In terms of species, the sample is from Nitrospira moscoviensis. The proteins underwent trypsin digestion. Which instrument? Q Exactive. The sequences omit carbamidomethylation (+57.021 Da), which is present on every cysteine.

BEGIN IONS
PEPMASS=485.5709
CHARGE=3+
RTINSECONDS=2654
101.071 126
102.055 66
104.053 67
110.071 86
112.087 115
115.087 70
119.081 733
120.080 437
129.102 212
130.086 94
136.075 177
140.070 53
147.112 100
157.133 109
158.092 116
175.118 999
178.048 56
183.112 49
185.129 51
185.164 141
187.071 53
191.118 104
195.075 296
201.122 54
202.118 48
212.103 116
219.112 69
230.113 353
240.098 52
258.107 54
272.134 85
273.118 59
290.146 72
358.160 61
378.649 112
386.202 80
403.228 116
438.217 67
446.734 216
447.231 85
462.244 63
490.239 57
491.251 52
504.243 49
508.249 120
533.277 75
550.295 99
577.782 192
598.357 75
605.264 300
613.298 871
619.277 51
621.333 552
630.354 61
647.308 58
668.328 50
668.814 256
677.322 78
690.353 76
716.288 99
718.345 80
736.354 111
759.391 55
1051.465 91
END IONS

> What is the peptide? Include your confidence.
TQAFDRN(deam)AFLDR
Chance of being right: 99%
Alternative assignments: none close

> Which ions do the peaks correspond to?
Imm-Q (101.071); Imm-R-17 (112.087); Imm-F (120.080); y1-17 (158.092); y1 (175.118); int(N(deam)A) (187.071); int(AF-28) (191.118); y3^2 (202.118); b2-18 (212.103); int(AF) (219.112); b2 (230.113); y2-18 (272.134); y2-17 (273.118); y2 (290.146); y3-17 (386.202); y3 (403.228); y7-17^2 (438.217); y7^2 (446.734); int(AFDR) (490.239); y8^2 (504.243); y4-17 (533.277); y4 (550.295); y9^2 (577.782); y10^2 (613.298); y5 (621.333); y11-18^2 (668.328); y11-17^2 (668.814); y11^2 (677.322); y6-18 (718.345); y6 (736.354)